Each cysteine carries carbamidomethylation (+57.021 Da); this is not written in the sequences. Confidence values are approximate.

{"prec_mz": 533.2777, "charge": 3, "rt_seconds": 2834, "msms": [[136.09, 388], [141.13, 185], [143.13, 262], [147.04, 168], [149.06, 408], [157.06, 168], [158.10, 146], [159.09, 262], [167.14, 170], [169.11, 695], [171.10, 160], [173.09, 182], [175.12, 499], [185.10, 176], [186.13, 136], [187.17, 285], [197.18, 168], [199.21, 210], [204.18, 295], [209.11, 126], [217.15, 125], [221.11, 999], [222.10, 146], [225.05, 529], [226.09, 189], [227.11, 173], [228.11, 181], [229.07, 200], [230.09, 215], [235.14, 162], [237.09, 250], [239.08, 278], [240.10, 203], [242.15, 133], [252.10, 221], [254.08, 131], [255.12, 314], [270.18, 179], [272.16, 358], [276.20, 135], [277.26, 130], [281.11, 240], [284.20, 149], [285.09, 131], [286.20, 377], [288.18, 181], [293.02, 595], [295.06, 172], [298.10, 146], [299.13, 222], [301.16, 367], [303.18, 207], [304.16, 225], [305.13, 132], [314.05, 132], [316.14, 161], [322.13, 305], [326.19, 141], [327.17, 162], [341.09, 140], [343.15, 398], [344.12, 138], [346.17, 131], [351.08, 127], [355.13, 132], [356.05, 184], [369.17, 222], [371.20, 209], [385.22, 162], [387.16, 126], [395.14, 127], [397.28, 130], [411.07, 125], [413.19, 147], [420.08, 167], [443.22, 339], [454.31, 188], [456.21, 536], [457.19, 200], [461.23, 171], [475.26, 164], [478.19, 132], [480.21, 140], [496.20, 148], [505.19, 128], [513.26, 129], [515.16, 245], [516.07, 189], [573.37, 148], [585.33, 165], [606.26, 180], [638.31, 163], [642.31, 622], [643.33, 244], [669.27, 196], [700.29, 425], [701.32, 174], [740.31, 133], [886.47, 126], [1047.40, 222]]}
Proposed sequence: GGLKSPEASEGEIAPR
Assignment confidence: almost certain
Alternatives: none
Modifications: none
Monoisotopic mass: 1596.8107 Da
Backbone bonds with an ion: 10 of 15
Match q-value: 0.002
Protein: Uncharacterized protein YpfG (ypfG, P76559)
Organism: Escherichia coli
Fragment matches: 157.06 -> y1-H2O; 175.12 -> y1; 228.11 -> b3; 254.08 -> y2-H2O; 255.12 -> y2-NH3; 272.16 -> y2; 343.15 -> y3; 443.22 -> b5; 456.21 -> y4; 457.19 -> y4+i; 585.33 -> y5; 642.31 -> y6; 643.33 -> y6+i; 669.27 -> b7; 740.31 -> b8

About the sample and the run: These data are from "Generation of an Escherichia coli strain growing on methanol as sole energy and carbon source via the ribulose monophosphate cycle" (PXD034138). Taxonomy: Escherichia coli. Sample conditions: material: cells. Protein digestion was performed with trypsin. Spectrometer: Orbitrap Fusion Lumos. MS2 resolution: low (0.5 m/z tolerance).